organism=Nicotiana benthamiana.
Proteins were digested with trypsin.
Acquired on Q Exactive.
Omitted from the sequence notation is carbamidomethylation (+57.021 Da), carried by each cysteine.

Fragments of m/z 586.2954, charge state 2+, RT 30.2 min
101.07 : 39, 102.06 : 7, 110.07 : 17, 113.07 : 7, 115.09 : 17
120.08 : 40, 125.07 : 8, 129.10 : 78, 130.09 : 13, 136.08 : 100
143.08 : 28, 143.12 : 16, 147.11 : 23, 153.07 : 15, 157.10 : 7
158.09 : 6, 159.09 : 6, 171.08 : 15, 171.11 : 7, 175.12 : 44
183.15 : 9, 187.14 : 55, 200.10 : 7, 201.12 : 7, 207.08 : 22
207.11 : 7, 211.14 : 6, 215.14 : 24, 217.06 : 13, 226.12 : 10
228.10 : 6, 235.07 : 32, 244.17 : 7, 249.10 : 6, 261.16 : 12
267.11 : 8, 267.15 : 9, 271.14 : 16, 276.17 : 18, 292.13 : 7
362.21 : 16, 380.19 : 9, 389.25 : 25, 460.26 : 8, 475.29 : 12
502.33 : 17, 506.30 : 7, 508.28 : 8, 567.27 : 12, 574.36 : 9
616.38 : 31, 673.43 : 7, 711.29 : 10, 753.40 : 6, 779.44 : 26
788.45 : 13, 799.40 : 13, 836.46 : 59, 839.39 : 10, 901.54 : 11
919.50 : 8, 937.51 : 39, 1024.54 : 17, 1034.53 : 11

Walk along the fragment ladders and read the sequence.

With a charge of 2+, the precursor at m/z 586.2954 amounts to 1170.576 Da as a neutral molecule.

Start at 19.018 (water plus a proton) and follow the y series from the C-terminus:
y1 175.12: +156.10 = R
y2 276.17: +101.05 = T
y3 389.25: +113.08 = L/I
y4 502.33: +113.08 = L/I
y5 616.38: +114.05 = N
y6 779.44: +163.06 = Y
y7 836.46: +57.02 = G
y8 937.51: +101.05 = T
y9 1024.54: +87.03 = S
Final y -> MH+: 147.04 = M(+15.99)

We match the spectrum to M(ox)STGYNILTR, calculated mass 1170.570 Da. The masses do not tell L from I, so that choice is not read from the ladders.

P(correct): 0.99
Marked peaks: 136.08 = Y immonium, 836.46 = y_7, 187.14 = internal-LT-CO, 175.12 = y_1, 937.51 = y_8, 235.07 = b_2, 616.38 = y_5, 779.44 = y_6, 389.25 = y_3, 215.14 = internal-LT, 207.08 = a_2, 276.17 = y_2, 1024.54 = y_9, 502.33 = y_4, 171.08 = b_2-CH4SO, 217.06 = b_2-H2O, 919.50 = y_8-H2O, 460.26 = y_8-H2O²⁺, 158.09 = y_1-NH3